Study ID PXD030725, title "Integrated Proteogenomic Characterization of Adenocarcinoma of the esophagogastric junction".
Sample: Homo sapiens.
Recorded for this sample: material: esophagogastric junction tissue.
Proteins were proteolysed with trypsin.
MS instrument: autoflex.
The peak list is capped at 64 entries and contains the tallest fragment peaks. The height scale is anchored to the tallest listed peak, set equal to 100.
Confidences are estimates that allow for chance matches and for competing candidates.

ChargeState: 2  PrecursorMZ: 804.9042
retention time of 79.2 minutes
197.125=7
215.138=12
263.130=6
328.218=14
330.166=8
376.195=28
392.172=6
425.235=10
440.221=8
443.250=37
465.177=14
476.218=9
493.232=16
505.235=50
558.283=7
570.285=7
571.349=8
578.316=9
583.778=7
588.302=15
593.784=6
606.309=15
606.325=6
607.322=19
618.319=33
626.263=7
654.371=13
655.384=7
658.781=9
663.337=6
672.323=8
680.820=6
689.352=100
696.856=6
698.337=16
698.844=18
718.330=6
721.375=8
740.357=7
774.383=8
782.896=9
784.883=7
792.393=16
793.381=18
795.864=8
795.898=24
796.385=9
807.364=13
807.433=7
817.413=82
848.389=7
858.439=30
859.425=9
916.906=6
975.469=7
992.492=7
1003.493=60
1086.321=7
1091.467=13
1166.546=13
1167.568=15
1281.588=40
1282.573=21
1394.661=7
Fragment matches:
376.195 → y3
505.235 → y4
618.319 → y5
689.352 → y6
817.413 → y7
1003.493 → y8
1166.546 → y9
583.778 → y9++
1281.588 → y10
1394.661 → y11
215.138 → b2
328.218 → b3
443.250 → b4
606.309 → b5
792.393 → b6
672.323 → y6-NH3
197.125 → b2-H2O
425.235 → b4-H2O
588.302 → b5-H2O
774.383 → b6-H2O
578.316 → a5
795.898 → precursor-H2O++
796.385 → precursor-NH3++
465.177 → internal DYW
Peptide matches:
  TLLDYWQALENSR (prob. 99%)
Modified residues: none; Molecular formula: C72H109N19O23; Calculated monoisotopic mass: 1607.7944 Da; Error: -0.3 ppm; Source protein: Beta-1,3-galactosyltransferase 5 (B3GALT5, Q9Y2C3); Residues: 291-303; Species: Homo sapiens; Measured neutral mass: 1607.794 Da